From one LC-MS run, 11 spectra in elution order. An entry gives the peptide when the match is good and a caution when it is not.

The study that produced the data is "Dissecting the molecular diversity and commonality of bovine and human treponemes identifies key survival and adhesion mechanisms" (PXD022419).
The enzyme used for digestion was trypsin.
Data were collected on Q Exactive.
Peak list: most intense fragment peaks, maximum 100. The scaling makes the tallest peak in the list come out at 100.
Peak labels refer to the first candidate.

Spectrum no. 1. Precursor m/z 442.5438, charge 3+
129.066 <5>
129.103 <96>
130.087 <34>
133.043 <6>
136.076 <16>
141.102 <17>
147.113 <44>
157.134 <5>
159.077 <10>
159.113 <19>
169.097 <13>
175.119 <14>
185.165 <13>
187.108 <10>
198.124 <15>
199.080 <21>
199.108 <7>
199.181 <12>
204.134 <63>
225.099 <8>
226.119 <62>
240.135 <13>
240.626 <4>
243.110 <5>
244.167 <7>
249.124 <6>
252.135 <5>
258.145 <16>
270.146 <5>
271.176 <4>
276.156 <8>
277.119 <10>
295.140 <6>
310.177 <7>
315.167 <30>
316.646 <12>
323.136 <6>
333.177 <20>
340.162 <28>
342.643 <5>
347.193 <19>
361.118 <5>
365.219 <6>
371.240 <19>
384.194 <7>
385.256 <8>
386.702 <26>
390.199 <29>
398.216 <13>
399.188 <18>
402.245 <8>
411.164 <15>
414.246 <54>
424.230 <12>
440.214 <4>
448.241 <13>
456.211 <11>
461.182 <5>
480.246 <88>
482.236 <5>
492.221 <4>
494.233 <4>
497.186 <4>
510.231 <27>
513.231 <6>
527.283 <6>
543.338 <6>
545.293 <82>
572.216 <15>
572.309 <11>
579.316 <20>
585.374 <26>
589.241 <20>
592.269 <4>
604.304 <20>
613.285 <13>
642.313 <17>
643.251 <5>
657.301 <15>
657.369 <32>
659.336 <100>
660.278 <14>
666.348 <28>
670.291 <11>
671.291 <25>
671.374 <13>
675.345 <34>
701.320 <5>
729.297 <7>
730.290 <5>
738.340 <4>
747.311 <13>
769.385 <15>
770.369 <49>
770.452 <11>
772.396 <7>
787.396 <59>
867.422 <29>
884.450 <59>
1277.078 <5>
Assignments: 147.113 [y1], 204.134 [y2], 333.177 [y3], 480.246 [y4], 240.626 [y4²⁺], 579.316 [y5], 666.348 [y6], 461.182 [b3], 589.241 [b5], 660.278 [b6], 747.311 [b7], 129.103 [y1-H2O], 130.087 [y1-NH3], 187.108 [y2-NH3], 315.167 [y3-H2O], 572.216 [b5-NH3], 643.251 [b6-NH3], 729.297 [b7-H2O], 730.290 [b7-NH3], 133.043 [a1], 240.135 [internal ASV-H2O], 258.145 [internal ASV]
Match: C(cam)DK(cam)AGASVFEGK (50%); or (cam)-C(cam)DKAGASVFEGK (15%)
The fragments leave the site open.

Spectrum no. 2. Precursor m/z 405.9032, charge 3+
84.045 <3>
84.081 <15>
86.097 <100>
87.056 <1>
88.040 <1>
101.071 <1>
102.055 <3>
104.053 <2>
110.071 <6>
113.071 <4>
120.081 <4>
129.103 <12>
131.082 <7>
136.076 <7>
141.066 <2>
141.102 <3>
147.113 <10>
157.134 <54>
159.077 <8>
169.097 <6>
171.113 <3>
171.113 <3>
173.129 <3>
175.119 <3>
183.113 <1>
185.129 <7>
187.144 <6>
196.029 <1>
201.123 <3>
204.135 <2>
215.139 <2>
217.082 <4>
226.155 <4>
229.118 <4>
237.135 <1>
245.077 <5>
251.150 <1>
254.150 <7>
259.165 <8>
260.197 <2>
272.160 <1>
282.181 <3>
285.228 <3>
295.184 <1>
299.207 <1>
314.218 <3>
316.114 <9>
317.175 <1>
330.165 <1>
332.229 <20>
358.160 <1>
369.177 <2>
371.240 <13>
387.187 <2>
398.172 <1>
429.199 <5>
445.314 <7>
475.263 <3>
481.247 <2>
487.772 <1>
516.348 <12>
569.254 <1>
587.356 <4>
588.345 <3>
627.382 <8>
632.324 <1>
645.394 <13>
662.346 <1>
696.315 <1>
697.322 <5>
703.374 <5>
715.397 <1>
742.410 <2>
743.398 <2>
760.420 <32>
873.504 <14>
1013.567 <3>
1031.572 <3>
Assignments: 147.113 [y1], 332.229 [y2], 445.314 [y3], 516.348 [y4], 645.394 [y5], 760.420 [y6], 873.504 [y7], 1031.572 [y9], 185.129 [b2], 129.103 [y1-H2O], 314.218 [y2-H2O], 627.382 [y5-H2O], 742.410 [y6-H2O], 743.398 [y6-NH3], 1013.567 [y9-H2O], 157.134 [a2], 131.082 [internal GT-CO], 141.066 [internal GT-H2O], 159.077 [internal GT], 171.113 [internal IG], 187.144 [internal TL-CO], 201.123 [internal LD-CO], 215.139 [internal TL], 217.082 [internal DE-CO], 229.118 [internal LD], 245.077 [internal DE], 254.150 [internal IGT-H2O], 272.160 [internal IGT], 299.207 [internal IK(cam)], 316.114 [internal DEA], 330.165 [internal TLD], 358.160 [internal LDE], 387.187 [internal GTLD], 429.199 [internal LDEA], 84.045 [imm. E-H2O], 84.081 [imm. K-NH3], 86.097 [imm. L/I], 88.040 [imm. D], 102.055 [imm. E]
Match: AIGTLDEAIK(cam)K (40%); or AIGTIDEALK(cam)K (15%); or AIGTIDEAIK(cam)K (15%); or AIGTLDEALK(cam)K (5%)
The sequence fits with Ile and with Leu.

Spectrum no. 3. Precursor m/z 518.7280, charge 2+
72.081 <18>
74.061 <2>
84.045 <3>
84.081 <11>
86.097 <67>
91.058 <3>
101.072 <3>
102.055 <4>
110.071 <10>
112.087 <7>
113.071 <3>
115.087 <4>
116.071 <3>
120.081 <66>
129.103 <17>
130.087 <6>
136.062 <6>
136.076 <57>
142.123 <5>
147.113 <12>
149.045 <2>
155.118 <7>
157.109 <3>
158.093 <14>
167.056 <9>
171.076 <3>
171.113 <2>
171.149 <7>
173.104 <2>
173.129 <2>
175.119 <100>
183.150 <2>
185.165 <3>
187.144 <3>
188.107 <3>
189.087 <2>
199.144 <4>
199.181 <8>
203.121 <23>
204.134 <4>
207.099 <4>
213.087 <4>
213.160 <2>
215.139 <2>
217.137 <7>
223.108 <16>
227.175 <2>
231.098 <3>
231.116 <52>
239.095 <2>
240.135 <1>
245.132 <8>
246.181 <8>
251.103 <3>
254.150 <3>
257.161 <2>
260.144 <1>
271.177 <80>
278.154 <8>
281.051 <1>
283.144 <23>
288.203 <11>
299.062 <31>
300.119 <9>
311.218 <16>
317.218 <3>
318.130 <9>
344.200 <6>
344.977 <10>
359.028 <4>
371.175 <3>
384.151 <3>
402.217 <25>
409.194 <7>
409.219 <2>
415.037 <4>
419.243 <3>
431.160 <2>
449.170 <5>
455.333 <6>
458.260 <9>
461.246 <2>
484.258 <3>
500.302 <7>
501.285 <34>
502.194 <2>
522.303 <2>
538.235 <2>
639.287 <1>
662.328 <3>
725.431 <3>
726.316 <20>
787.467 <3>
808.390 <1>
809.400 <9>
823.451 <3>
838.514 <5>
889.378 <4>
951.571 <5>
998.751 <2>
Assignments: 147.113 [y1], 278.154 [y2], 409.194 [y3], 538.235 [y4], 639.287 [y5], 726.316 [y6], 889.378 [y7], 129.103 [y1-H2O], 130.087 [y1-NH3], 260.144 [y2-H2O], 283.144 [a2], 300.119 [internal STE-H2O], 318.130 [internal STE], 449.170 [internal STEM], 74.061 [imm. T], 84.045 [imm. E-H2O], 84.081 [imm. K-NH3], 102.055 [imm. E], 120.081 [imm. F], 136.076 [imm. Y]
Match: FYSTEMMK (98%)
Modifications: none
Theoretical neutral mass: 1035.4405 Da
Share of listed intensity explained: 26%
Cleavage: one end was not made by the enzyme
Stretches of unproven order: none

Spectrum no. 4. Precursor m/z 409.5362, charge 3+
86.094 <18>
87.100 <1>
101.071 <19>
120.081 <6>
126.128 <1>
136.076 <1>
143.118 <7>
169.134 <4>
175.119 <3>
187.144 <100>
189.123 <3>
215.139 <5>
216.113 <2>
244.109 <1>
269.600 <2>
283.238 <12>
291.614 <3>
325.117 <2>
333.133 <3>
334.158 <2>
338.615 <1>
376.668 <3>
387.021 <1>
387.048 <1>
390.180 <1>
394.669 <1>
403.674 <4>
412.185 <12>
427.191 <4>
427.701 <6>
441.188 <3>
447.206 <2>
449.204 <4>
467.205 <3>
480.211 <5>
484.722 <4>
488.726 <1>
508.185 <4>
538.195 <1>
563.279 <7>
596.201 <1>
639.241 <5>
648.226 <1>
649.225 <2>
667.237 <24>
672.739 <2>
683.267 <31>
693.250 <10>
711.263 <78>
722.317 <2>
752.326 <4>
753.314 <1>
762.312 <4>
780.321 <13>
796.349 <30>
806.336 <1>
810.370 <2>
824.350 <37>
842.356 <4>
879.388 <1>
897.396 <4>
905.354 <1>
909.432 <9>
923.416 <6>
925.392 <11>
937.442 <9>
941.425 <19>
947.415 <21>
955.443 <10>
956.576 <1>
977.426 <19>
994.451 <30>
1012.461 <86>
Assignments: none
Match: unidentified

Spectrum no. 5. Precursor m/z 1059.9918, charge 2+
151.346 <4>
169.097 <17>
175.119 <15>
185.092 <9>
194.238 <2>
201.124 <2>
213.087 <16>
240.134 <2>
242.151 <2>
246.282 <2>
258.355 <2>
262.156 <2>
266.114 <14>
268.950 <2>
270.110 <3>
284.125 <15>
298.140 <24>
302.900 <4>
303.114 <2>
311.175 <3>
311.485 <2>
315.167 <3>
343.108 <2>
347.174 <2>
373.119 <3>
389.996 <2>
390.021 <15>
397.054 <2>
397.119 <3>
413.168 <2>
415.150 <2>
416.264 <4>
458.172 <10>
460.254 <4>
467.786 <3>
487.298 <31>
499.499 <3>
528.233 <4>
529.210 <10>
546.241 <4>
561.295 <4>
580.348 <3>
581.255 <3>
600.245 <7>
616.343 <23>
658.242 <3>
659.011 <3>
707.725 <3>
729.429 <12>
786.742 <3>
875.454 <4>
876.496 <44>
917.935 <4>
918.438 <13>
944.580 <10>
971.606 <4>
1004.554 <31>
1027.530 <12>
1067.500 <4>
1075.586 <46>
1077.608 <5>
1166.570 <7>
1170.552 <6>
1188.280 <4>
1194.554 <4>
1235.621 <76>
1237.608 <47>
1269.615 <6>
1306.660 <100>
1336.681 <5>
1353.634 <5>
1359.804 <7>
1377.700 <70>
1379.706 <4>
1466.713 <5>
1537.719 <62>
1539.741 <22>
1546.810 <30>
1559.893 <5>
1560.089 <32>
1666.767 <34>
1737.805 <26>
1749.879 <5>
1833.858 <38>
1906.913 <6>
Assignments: 175.119 [y1], 416.264 [y3], 487.298 [y4], 616.343 [y5], 729.429 [y6], 876.496 [y7], 1004.554 [y8], 1075.586 [y9], 1235.621 [y10], 1306.660 [y11], 1377.700 [y12], 1537.719 [y13], 1666.767 [y14], 1737.805 [y15], 917.935 [y16²⁺], 213.087 [b2], 284.125 [b3], 581.255 [b6], 266.114 [b3-H2O], 185.092 [a2], 169.097 [internal PA], 240.134 [internal APA], 242.151 [internal QI], 298.140 [internal PAE], 303.114 [internal C(cam)AA], 347.174 [internal AQF], 458.172 [internal PAEC(cam)], 460.254 [internal AQFL], 529.210 [internal PAEC(cam)A], 600.245 [internal PAEC(cam)AA], 918.438 [y16²⁺ M+1]
Match: DPAPAEC(cam)AAC(cam)AQFLEAQIR as its M+1 isotope (99%)
Modifications: carbamidomethylation on C7 and carbamidomethylation on C10
Theoretical neutral mass: 2116.9670 Da
Share of listed intensity explained: 66%
Stretches of unproven order: D1-P2, Q17-I18

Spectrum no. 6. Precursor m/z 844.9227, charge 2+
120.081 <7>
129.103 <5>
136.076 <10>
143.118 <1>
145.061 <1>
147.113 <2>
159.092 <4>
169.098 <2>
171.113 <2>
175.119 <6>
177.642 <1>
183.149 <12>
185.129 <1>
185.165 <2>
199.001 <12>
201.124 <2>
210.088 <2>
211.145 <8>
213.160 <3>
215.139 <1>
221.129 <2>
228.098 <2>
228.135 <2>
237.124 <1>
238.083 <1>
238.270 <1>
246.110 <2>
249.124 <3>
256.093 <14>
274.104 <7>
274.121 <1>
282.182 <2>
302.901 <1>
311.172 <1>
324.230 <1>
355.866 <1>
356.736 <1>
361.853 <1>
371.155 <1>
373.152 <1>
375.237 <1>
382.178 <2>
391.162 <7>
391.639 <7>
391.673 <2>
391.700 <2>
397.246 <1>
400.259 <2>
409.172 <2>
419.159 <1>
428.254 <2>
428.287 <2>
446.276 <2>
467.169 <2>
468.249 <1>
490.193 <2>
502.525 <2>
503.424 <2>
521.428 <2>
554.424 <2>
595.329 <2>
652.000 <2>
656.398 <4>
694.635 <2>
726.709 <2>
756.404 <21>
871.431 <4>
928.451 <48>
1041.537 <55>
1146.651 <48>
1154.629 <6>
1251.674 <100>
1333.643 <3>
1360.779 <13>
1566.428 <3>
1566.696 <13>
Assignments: 175.119 [y1], 375.237 [y3], 446.276 [y4], 756.404 [y6], 871.431 [y7], 928.451 [y8], 1041.537 [y9], 1154.629 [y10], 1251.674 [y11], 274.104 [b3], 256.093 [b3-H2O], 419.159 [b4-H2O], 145.061 [a2], 246.110 [a3], 143.118 [internal IG-CO], 171.113 [internal IG], 183.149 [internal PI-CO], 201.124 [internal VT], 211.145 [internal PI], 324.230 [internal PII], 382.178 [internal FYA], 120.081 [imm. F], 136.076 [imm. Y]
Match: N(deam)GTYPIIGDFYAVTR as its M+1 isotope (90%)
Modifications: deamidation on N1
Theoretical neutral mass: 1686.8253 Da
Share of listed intensity explained: 62%
Stretches of unproven order: N1-T3, F10-Y11, V13-T14

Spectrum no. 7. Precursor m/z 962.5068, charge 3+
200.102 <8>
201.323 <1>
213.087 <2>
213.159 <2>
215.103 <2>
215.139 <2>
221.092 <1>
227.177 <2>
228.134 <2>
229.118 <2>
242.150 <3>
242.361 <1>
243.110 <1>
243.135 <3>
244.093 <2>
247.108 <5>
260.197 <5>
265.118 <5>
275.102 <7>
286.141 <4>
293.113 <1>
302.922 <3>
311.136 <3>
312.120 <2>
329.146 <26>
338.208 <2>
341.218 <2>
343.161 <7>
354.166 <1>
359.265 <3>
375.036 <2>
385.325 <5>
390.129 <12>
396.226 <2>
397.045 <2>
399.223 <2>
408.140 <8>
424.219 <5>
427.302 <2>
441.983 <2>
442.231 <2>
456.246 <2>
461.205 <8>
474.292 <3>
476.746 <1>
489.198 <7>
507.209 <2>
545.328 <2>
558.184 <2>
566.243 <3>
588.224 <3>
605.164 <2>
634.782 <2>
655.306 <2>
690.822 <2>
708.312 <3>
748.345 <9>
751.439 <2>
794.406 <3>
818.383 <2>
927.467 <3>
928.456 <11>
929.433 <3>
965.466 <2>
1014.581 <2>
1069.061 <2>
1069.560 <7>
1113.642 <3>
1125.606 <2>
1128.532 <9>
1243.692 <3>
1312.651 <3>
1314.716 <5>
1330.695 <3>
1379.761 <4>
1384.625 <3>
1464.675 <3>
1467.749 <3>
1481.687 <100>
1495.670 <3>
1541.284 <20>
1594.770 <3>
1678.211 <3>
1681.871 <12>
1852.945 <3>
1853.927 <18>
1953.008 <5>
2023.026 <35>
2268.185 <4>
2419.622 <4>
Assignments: 260.197 [y2], 359.265 [y3], 474.292 [y4], 545.328 [y5], 1014.581 [y9], 1113.642 [y10], 1379.761 [y12], 1681.871 [y16], 1853.927 [y18], 927.467 [y18²⁺], 1953.008 [y19], 1069.061 [y21²⁺], 1125.606 [y22²⁺], 293.113 [b2], 408.140 [b3], 507.209 [b4], 748.345 [b6], 275.102 [b2-H2O], 390.129 [b3-H2O], 489.198 [b4-H2O], 265.118 [a2], 228.134 [internal AVG], 286.141 [internal VAD], 329.146 [internal VGN(deam)G], 341.218 [internal VQL], 343.161 [internal DVQ], 399.223 [internal IVAD], 456.246 [internal DVQL], 1069.560 [y21²⁺ M+1]
Match: EYDVQLIAVGN(deam)GTGSHEVQEIVADVIK as its M+1 isotope (90%)
Modifications: deamidation on N11
Theoretical neutral mass: 2883.4502 Da
Share of listed intensity explained: 34%
Stretches of unproven order: E1-Y2, I7-A8, G10-N11, G12-S15, H16-E17, Q19-V22, I26-K27

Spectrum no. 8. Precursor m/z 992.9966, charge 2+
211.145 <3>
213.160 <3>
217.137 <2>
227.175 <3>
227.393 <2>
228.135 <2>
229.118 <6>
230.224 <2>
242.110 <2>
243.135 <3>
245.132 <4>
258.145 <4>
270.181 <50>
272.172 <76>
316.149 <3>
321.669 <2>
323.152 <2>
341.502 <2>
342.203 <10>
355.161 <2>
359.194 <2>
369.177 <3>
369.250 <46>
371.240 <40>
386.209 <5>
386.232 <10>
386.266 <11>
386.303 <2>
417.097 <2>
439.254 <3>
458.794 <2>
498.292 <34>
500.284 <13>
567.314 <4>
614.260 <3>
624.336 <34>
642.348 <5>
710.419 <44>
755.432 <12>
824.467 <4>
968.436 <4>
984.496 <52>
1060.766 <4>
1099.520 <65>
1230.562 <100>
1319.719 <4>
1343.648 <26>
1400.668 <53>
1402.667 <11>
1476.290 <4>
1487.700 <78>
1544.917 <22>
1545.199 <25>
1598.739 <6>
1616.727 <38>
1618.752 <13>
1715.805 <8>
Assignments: 272.172 [y2], 371.240 [y3], 500.284 [y4], 710.419 [y6], 824.467 [y7], 984.496 [y8], 1099.520 [y9], 1230.562 [y10], 1343.648 [y11], 1400.668 [y12], 1487.700 [y13], 1715.805 [y15], 270.181 [b2], 369.250 [b3], 498.292 [b4], 642.348 [b6], 755.432 [b7], 1598.739 [y14-H2O], 567.314 [b5-H2O], 624.336 [b6-H2O], 211.145 [internal PI], 213.160 [internal IV], 217.137 [internal LM-CO], 229.118 [internal VE], 243.135 [internal IE], 245.132 [internal LM], 258.145 [internal SGL], 316.149 [internal VES], 342.203 [internal IVE], 439.254 [internal PIEV]
Match: (carb)-LIVESGLMDC(cam)NPIEVPR (85%)
Modifications: carbamylation on the N-terminus and carbamidomethylation on C10
Theoretical neutral mass: 1983.9758 Da
Share of listed intensity explained: 81%
Stretches of unproven order: L1-I2, P12-I13, P16-R17

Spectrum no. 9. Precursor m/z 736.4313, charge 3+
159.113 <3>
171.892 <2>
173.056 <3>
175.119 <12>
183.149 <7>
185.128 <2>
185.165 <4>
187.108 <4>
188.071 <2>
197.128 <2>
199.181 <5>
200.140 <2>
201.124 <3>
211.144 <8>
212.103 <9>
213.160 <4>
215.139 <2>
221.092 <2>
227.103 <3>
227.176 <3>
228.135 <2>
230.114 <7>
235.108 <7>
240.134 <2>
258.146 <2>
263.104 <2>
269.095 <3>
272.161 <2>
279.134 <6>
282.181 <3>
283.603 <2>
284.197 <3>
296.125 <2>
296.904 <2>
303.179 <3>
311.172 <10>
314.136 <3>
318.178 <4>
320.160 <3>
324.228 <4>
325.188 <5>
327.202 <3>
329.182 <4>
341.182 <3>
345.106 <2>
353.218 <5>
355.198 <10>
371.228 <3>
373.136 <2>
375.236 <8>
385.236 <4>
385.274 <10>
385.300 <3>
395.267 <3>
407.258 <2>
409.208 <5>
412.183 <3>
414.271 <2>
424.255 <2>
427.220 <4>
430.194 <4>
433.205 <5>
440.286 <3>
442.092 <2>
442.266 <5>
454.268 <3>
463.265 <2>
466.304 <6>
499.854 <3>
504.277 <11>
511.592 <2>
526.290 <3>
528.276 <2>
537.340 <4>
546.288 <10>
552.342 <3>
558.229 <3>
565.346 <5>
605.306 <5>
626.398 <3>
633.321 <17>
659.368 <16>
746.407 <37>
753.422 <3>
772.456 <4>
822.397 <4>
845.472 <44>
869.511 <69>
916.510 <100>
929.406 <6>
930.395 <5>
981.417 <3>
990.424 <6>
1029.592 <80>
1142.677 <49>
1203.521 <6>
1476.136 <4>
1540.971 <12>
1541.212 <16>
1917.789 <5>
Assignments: 318.178 [y3], 433.205 [y4], 546.288 [y5], 659.368 [y6], 772.456 [y7], 869.511 [y8], 272.161 [b3], 528.276 [y5-H2O], 355.198 [b4-H2O], 454.268 [b5-H2O]
Match: TGITVPESIVLNIPIIIDGNK as its M+1 isotope (85%)
Modifications: none
Theoretical neutral mass: 2205.2620 Da
Share of listed intensity explained: 16%
Stretches of unproven order: T1-I3, T4-I13, G19-K21

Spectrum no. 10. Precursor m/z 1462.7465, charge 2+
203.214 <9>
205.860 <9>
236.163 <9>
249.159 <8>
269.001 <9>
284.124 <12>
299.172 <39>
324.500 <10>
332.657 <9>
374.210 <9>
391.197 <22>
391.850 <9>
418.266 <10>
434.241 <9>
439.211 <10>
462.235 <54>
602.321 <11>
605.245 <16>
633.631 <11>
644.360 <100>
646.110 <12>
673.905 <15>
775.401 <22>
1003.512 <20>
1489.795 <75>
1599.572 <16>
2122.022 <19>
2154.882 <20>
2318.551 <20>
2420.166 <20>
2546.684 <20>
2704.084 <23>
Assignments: 418.266 [y4], 644.360 [y6], 775.401 [y7], 1003.512 [y9], 1489.795 [y13], 391.197 [b3], 462.235 [b4], 249.159 [a2], 434.241 [a4], 284.124 [internal PEG], 299.172 [internal INA], 374.210 [internal PYL], 602.321 [internal PYLLD]
Match: YINAIAGVN(deam)GELSMPYLLDIMPEGITK as its M+1 isotope (90%)
Modifications: deamidation on N9
Theoretical neutral mass: 2922.4759 Da
Share of listed intensity explained: 59%
Stretches of unproven order: Y1-N3, I5-M14, P15-L18, D19-I20, P22-E23, G24-K27

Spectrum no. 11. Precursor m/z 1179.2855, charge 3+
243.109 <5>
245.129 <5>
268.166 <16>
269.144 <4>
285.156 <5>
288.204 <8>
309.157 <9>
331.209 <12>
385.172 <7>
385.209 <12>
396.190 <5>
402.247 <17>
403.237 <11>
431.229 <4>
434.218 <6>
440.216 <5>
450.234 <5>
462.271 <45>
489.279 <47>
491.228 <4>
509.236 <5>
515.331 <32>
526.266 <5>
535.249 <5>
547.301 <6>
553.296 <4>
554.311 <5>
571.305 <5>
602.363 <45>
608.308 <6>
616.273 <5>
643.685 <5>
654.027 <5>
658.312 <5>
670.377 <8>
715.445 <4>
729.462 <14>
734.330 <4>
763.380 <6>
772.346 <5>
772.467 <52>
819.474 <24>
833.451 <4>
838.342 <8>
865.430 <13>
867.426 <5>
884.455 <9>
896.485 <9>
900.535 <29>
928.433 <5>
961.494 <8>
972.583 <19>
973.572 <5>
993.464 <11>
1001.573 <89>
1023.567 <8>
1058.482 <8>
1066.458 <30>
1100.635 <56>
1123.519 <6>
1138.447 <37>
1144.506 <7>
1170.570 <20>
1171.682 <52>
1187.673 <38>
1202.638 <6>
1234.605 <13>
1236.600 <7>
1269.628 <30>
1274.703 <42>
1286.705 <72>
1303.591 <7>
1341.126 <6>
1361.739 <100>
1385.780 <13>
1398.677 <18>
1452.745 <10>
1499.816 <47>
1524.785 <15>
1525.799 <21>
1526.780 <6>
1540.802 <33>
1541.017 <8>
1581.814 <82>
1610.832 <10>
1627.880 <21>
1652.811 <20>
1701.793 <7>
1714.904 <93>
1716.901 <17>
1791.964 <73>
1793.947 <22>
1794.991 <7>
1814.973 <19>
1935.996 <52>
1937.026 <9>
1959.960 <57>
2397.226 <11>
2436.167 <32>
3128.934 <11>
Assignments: 331.209 [y3], 402.247 [y4], 489.279 [y5], 602.363 [y6], 715.445 [y7], 772.467 [y8], 900.535 [y9], 1001.573 [y10], 1100.635 [y11], 1187.673 [y12], 1274.703 [y13], 1361.739 [y14], 1524.785 [y15], 1581.814 [y16], 1791.964 [y18], 896.485 [y18²⁺], 1935.996 [y20], 658.312 [b7], 1170.570 [b12], 1269.628 [b13], 2436.167 [b25], 867.426 [b9-H2O], 1398.677 [b14-H2O], 1937.026 [b20-H2O], 268.166 [internal PLG], 285.156 [internal QVG], 385.209 [internal VGDI], 431.229 [internal PLGY], 1525.799 [y15 M+1]
Match: LGN(deam)SDVAQVGDIVFAIGSPLGYSSSVTQGIISAVGR (40%); or LGNSDVAQ(deam)VGDIVFAIGSPLGYSSSVTQGIISAVGR (20%)
The fragments leave the site open.